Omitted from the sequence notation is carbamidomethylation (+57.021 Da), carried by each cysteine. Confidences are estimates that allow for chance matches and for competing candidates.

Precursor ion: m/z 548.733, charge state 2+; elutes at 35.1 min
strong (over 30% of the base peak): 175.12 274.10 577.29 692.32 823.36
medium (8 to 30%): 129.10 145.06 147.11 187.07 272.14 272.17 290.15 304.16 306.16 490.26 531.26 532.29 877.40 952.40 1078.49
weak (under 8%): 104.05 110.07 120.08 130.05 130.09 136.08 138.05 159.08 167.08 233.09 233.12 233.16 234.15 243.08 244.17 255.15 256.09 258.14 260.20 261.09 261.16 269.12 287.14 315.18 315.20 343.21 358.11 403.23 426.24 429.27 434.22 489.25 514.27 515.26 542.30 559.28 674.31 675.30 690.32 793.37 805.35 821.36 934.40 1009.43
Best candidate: SGEMDSSVER
Chance of being right: 99%
Molecular formula: C41H69N13O20S
Calculated mass: 1095.4503 Da
Cleavages seen: 9 of 9
Neutral mass: 1095.451 Da
Residues whose order the peaks leave open: none
Fragment ions: y1+ at 175.12; y2+ at 304.16; y3+ at 403.23; y4+ at 490.26; y5+ at 577.29; y6+ at 692.32; y7+ at 823.36; y8+ at 952.40; y9+ at 1009.43; b2+ at 145.06; b3+ at 274.10; y2-NH3+ at 287.14; y5-H2O+ at 559.28; y6-H2O+ at 674.31; y7-H2O+ at 805.35; y8-H2O+ at 934.40; b3-H2O+ at 256.09; int GE-CO at 159.08; int GE at 187.07; int EM-CO at 233.09; int EM-H2O at 243.08; int EM at 261.09

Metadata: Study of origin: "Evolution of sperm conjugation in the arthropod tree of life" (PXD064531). Conditions of this sample: organism: Cuerna striata; material: spermatostyles (pooled from several males); extract: SDS-PAGE gel slice, in-gel tryptic digest; fraction: gel slice 2. Digestion: trypsin. For these measurements the instrument was Orbitrap Fusion Lumos.